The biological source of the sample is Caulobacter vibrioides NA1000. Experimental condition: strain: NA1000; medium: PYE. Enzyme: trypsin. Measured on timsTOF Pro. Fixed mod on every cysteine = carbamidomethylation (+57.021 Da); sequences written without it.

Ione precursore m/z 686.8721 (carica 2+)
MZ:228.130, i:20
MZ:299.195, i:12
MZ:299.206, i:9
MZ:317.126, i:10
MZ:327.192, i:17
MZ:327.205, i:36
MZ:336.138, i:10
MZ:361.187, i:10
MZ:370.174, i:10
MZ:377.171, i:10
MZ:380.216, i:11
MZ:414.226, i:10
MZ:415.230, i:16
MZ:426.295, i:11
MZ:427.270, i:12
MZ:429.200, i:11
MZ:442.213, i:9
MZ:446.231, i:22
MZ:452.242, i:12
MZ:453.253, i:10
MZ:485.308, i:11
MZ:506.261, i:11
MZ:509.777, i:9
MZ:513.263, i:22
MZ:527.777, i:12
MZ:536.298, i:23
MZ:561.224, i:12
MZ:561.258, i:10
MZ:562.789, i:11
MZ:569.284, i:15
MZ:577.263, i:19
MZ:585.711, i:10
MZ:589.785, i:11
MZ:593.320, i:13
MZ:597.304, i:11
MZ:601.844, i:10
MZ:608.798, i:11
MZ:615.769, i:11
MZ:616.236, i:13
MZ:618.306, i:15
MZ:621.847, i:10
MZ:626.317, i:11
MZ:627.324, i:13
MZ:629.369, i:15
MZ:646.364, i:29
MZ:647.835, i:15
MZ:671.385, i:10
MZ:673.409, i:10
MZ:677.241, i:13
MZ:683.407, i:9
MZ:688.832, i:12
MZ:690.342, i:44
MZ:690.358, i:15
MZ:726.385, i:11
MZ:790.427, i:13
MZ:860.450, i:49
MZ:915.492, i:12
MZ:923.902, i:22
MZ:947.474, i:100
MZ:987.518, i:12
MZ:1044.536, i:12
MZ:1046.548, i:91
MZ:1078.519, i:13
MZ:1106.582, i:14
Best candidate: AVGVVSGLLSEGER
Posterior probability: 0.99
Modifications: none
Calculated mass: 1371.7358 Da
Precursor error: -4.5 ppm
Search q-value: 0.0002
Residues the ladder does not order: A1-G3, G7-L8, S10-E11, G12-R14
Assignments:
MZ:228.130, i:20, annotation:b3
MZ:299.195, i:12, annotation:n/a
MZ:299.206, i:9, annotation:a4
MZ:317.126, i:10, annotation:n/a
MZ:327.192, i:17, annotation:n/a
MZ:327.205, i:36, annotation:b4
MZ:336.138, i:10, annotation:n/a
MZ:361.187, i:10, annotation:y3
MZ:370.174, i:10, annotation:n/a
MZ:377.171, i:10, annotation:n/a
MZ:380.216, i:11, annotation:n/a
MZ:414.226, i:10, annotation:n/a
MZ:415.230, i:16, annotation:n/a
MZ:426.295, i:11, annotation:n/a
MZ:427.270, i:12, annotation:n/a
MZ:429.200, i:11, annotation:n/a
MZ:442.213, i:9, annotation:n/a
MZ:446.231, i:22, annotation:n/a
MZ:452.242, i:12, annotation:n/a
MZ:453.253, i:10, annotation:n/a
MZ:485.308, i:11, annotation:n/a
MZ:506.261, i:11, annotation:n/a
MZ:509.777, i:9, annotation:n/a
MZ:513.263, i:22, annotation:n/a
MZ:527.777, i:12, annotation:n/a
MZ:536.298, i:23, annotation:n/a
MZ:561.224, i:12, annotation:n/a
MZ:561.258, i:10, annotation:n/a
MZ:562.789, i:11, annotation:n/a
MZ:569.284, i:15, annotation:n/a
MZ:577.263, i:19, annotation:y5
MZ:585.711, i:10, annotation:n/a
MZ:589.785, i:11, annotation:n/a
MZ:593.320, i:13, annotation:y12-NH3²⁺
MZ:597.304, i:11, annotation:n/a
MZ:601.844, i:10, annotation:n/a
MZ:608.798, i:11, annotation:n/a
MZ:615.769, i:11, annotation:n/a
MZ:616.236, i:13, annotation:n/a
MZ:618.306, i:15, annotation:n/a
MZ:621.847, i:10, annotation:n/a
MZ:626.317, i:11, annotation:n/a
MZ:627.324, i:13, annotation:n/a
MZ:629.369, i:15, annotation:n/a
MZ:646.364, i:29, annotation:n/a
MZ:647.835, i:15, annotation:n/a
MZ:671.385, i:10, annotation:n/a
MZ:673.409, i:10, annotation:n/a
MZ:677.241, i:13, annotation:n/a
MZ:683.407, i:9, annotation:b8
MZ:688.832, i:12, annotation:n/a
MZ:690.342, i:44, annotation:y6
MZ:690.358, i:15, annotation:n/a
MZ:726.385, i:11, annotation:n/a
MZ:790.427, i:13, annotation:n/a
MZ:860.450, i:49, annotation:y8
MZ:915.492, i:12, annotation:n/a
MZ:923.902, i:22, annotation:n/a
MZ:947.474, i:100, annotation:y9
MZ:987.518, i:12, annotation:n/a
MZ:1044.536, i:12, annotation:n/a
MZ:1046.548, i:91, annotation:y10
MZ:1078.519, i:13, annotation:n/a
MZ:1106.582, i:14, annotation:n/a